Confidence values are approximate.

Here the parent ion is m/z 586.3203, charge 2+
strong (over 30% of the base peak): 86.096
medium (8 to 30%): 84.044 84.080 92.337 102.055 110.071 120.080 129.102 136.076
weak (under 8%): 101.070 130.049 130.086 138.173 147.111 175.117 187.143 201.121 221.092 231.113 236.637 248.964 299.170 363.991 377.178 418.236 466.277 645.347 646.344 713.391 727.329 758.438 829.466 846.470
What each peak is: y(1) +R (175.12), y(4) +SGV (418.24), y(6) +VE (646.34), y(8) +SL (846.47), a(1) (102.06), E-H2O immonium (84.04), L/I immonium (86.10)
Candidate: EPVSLVESGVR (90%)
Mods: none
Theoretical neutral mass: 1170.6245 Da
Mass error: +1.4 ppm
Backbone bonds with an ion: 4 of 10
Species: Mus musculus
Precursor neutral mass: 1170.626 Da

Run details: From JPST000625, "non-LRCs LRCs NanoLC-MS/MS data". Sample source (organism): Mus musculus. Sample details: material: neural progenitor cells (CD133+CD24–), lateral ganglionic eminence; genotype: Tet-on H2B-GFP transgenic; treatment: doxycycline pulse at E9.5; time: embryonic day 17.5. Proteins were proteolysed with trypsin. Source instrument: Q Exactive.